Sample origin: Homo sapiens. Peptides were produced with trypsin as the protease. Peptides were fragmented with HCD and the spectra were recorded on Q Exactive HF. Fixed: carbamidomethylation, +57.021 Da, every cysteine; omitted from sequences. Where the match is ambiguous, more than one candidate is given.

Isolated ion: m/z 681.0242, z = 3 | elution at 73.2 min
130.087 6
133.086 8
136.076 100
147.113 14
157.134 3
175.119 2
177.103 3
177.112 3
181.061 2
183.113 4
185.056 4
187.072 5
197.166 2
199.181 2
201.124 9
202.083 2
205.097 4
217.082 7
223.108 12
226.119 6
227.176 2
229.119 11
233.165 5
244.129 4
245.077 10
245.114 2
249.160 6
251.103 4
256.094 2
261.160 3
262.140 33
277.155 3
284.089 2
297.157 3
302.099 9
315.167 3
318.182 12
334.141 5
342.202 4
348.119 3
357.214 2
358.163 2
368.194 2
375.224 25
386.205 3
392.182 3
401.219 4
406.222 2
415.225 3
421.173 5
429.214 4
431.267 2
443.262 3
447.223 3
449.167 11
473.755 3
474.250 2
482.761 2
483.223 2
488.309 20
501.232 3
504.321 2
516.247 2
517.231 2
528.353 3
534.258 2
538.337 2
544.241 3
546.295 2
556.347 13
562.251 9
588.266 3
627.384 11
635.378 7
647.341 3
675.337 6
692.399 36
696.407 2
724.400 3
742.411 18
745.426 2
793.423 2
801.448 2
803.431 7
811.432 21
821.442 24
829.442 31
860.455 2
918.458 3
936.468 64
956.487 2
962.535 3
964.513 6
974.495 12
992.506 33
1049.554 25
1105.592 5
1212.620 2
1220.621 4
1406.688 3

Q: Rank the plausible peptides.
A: KLGGSLADSYLDEGFLLDK
Confidence: secure
Alternative assignments: none found

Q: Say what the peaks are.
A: {"130.087": "y1-NH3", "136.076": "immonium Y", "147.113": "y1", "177.103": "int GF-CO", "183.113": "int SL-H2O", "187.072": "int AD", "199.181": "int LL-CO", "201.124": "int SL", "202.083": "int GGS", "205.097": "int GF", "217.082": "int DE-CO", "223.108": "int SY-CO", "227.176": "int LL", "229.119": "int LD", "233.165": "int FL-CO", "244.129": "y2-H2O", "245.077": "int DE", "245.114": "y2-NH3", "249.160": "int YL-CO", "251.103": "int SY", "261.160": "int FL", "262.140": "y2", "277.155": "int YL", "284.089": "int DEG-H2O", "302.099": "int DEG", "315.167": "int LGGS", "318.182": "int GFL", "334.141": "int EGF", "342.202": "int LLD", "357.214": "y3-H2O", "358.163": "int LDE", "375.224": "y3", "392.182": "int YLD", "406.222": "b9-H2O 2+", "415.225": "b9 2+", "431.267": "int GFLL", "443.262": "b5", "447.223": "int EGFL", "449.167": "int DEGF", "488.309": "y4", "528.353": "a6", "538.337": "b6-H2O", "556.347": "b6", "627.384": "b7", "635.378": "y5", "675.337": "b13 2+", "692.399": "y6", "724.400": "b8-H2O", "742.411": "b8", "801.448": "a9", "803.431": "y7-H2O", "811.432": "b9-H2O", "821.442": "y7", "829.442": "b9", "918.458": "y8-H2O", "936.468": "y8", "964.513": "a10", "974.495": "b10-H2O", "992.506": "b10", "1049.554": "y9", "1105.592": "b11", "1212.620": "y10", "1220.621": "b12", "1406.688": "b14"}

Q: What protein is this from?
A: T-complex protein 1 subunit beta (CCT2, P78371), residues 204 to 222.

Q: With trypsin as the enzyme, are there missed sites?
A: Number missed: 1, directly after K1.